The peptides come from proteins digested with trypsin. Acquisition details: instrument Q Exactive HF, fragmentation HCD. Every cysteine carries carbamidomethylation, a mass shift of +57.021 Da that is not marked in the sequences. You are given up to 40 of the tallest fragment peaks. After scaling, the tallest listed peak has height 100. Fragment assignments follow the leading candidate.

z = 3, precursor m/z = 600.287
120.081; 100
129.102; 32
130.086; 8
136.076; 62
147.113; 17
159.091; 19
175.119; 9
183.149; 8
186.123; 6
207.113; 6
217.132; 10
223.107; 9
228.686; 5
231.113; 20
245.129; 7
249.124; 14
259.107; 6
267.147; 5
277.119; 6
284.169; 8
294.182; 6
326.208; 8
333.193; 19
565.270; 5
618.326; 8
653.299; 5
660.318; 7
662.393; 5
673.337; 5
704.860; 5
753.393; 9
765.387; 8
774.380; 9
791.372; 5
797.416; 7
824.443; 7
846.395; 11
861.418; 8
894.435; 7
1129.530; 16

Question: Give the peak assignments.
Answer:
y_1+: 147.113
y_2+: 284.169
y_3++: 207.113
y_5+: 673.337
y_6+: 774.380
y_7+: 861.418
b_7+: 791.372
y_1-H2O+: 129.102
y_1-NH3+: 130.086
y_2-NH3+: 267.147
y_7-CH4SO+: 797.416
a_2+: 183.149
imm. F: 120.081

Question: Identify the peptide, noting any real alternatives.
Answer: LPFFDGNFSTM[Oxidation]LEHK
Probability: 99%

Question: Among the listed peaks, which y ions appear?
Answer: y1, y2, y3, y5, y6 and y7.